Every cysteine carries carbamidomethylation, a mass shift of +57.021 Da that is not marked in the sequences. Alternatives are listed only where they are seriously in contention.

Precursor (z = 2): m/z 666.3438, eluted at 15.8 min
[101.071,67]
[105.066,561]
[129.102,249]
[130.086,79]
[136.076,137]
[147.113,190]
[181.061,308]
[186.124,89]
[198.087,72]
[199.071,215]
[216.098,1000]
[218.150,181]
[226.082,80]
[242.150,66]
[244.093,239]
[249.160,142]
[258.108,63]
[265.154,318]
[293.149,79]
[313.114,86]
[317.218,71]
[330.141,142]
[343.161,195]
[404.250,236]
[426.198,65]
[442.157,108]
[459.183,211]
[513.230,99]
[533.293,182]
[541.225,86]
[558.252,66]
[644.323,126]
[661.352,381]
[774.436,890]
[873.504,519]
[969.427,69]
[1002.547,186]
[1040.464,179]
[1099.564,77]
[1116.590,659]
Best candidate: SQNEVIQESVAK
Confidence in the match: 99%
PTMs: none | Theoretical neutral mass: 1330.6729 Da | Precursor mass error: +0.1 ppm | Matched intensity: 77% | Cleavages seen: 10 of 11 | Observed mass: 1330.673 Da
Explained peaks: {"101.071": "Imm-Q", "129.102": "y1-H2O", "130.086": "y1-NH3", "147.113": "y1", "198.087": "b2-H2O", "199.071": "b2-NH3", "216.098": "b2", "218.150": "y2", "226.082": "int(NE-H2O)", "242.150": "int(IQ)", "244.093": "int(NE)", "258.108": "int(QE)", "313.114": "b3-NH3", "317.218": "y3", "330.141": "b3", "343.161": "int(NEV)", "404.250": "y4", "442.157": "b4-NH3", "459.183": "b4", "533.293": "y5", "541.225": "b5-NH3", "558.252": "b5", "644.323": "y6-NH3", "661.352": "y6", "774.436": "y7", "873.504": "y8", "1002.547": "y9", "1099.564": "y10-NH3", "1116.590": "y10"}

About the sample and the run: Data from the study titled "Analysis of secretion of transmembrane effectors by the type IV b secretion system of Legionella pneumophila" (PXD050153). Sample species: Legionella pneumophila. Peptides were generated by digestion with trypsin. The instrument was Q Exactive, and the fragmentation method was HCD.